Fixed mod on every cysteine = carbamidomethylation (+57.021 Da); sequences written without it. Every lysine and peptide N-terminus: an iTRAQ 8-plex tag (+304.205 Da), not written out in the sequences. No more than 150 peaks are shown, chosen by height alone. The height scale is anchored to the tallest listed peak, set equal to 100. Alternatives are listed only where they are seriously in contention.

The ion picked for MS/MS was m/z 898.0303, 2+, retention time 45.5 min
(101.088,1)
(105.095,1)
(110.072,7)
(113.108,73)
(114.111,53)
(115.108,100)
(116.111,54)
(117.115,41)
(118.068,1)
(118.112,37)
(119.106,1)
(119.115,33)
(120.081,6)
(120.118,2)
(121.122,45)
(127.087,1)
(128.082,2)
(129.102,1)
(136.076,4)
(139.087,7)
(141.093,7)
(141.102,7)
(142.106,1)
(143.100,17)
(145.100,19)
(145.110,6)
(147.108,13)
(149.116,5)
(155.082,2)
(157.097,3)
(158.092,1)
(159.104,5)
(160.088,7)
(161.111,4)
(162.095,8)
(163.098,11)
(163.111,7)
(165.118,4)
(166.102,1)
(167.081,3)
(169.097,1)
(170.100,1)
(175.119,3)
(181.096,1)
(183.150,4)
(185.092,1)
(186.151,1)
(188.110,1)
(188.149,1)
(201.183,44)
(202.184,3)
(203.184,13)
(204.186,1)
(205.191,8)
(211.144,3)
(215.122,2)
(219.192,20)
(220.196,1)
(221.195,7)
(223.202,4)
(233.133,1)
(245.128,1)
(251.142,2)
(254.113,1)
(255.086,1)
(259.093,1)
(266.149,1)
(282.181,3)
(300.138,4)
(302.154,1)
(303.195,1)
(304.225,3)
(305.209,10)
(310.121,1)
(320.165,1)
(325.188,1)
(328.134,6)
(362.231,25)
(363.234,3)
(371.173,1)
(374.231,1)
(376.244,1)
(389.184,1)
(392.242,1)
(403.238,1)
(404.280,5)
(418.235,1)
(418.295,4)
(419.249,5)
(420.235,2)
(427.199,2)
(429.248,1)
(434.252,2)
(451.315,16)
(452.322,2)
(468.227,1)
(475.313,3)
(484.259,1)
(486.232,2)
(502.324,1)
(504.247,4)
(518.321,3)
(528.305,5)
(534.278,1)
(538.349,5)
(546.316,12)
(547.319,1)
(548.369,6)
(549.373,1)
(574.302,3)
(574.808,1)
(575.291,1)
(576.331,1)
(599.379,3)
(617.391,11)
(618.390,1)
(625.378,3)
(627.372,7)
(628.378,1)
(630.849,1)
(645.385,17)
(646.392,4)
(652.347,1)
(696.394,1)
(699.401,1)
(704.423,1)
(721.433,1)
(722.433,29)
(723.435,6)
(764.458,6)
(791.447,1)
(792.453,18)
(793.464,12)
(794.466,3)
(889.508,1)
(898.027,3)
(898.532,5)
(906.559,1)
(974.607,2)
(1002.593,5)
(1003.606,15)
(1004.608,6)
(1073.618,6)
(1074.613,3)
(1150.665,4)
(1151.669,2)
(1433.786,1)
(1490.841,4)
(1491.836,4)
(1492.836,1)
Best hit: GPSVFPLAPSSK, 99%
Mods: only the fixed ones; Precursor mass error: -2.3 ppm; Bond coverage: 10 of 11; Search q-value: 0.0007; Precursor neutral mass: 1794.046 Da; Residues the ladder does not order: P2-S3
Peak identities:
  451.315 y(1)
  538.349 y(2)
  625.378 y(3)
  722.433 y(4)
  906.559 y(6)
  1003.606 y(7)
  1150.665 y(8)
  362.231 b(1)
  546.316 b(3)
  645.385 b(4)
  792.453 b(5)
  889.508 b(6)
  1002.593 b(7)
  1073.618 b(8)
  704.423 y(4)-H2O
  528.305 b(3)-H2O
  627.372 b(4)-H2O
  518.321 a(3)
  617.391 a(4)
  764.458 a(5)
  898.027 prec++
  282.181 int. PLA
  429.248 int. FPLA
  305.209 tag ion
  113.108 tag reporter
  114.111 tag reporter
  115.108 tag reporter
  116.111 tag reporter
  117.115 tag reporter
  118.112 tag reporter
  119.106 tag reporter
  119.115 tag reporter
  120.118 tag reporter
  121.122 tag reporter
  363.234 b(1) 13C
  452.322 y(1) 13C
  547.319 b(3) 13C
  618.390 a(4) 13C
  628.378 b(4)-H2O 13C
  646.392 b(4) 13C
  723.435 y(4) 13C
  898.532 prec++ 13C
  1004.608 y(7) 13C
  1074.613 b(8) 13C
  1151.669 y(8) 13C

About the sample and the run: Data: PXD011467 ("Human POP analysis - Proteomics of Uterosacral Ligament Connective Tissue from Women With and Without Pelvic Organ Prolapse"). Origin (species): Homo sapiens. Recorded for this sample: material: uterosacral ligament connective tissue. Cleaved with trypsin. Spectrometer: Q Exactive.